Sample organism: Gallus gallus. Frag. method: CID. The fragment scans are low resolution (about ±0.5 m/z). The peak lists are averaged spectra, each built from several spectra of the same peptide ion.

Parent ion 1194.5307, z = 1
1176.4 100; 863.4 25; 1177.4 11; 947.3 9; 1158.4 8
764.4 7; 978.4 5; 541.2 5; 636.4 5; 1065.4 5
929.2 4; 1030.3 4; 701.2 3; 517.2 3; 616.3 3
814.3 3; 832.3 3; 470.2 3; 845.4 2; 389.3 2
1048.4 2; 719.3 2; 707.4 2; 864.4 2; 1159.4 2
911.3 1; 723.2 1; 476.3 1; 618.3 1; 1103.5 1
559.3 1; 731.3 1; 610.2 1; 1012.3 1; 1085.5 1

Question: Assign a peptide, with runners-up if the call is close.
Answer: ESDVGAC(cam)LDTK
Certainty: 99%
Not ruled out: n/a

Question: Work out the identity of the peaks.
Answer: 470.2 (b5-H2O), 541.2 (b6-H2O), 701.2 (b7-H2O), 764.4 (y7), 814.3 (b8-H2O), 832.3 (b8), 863.4 (y8), 864.4 (y8 isotope), 947.3 (b9), 978.4 (y9), 1030.3 (b10-H2O), 1065.4 (y10), 1176.4 (parent-H2O)

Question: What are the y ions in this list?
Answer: y7, y8, y9 and y10.

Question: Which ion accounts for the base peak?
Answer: The ion parent-H2O accounts for m/z 1176.4: the whole peptide after loss of water.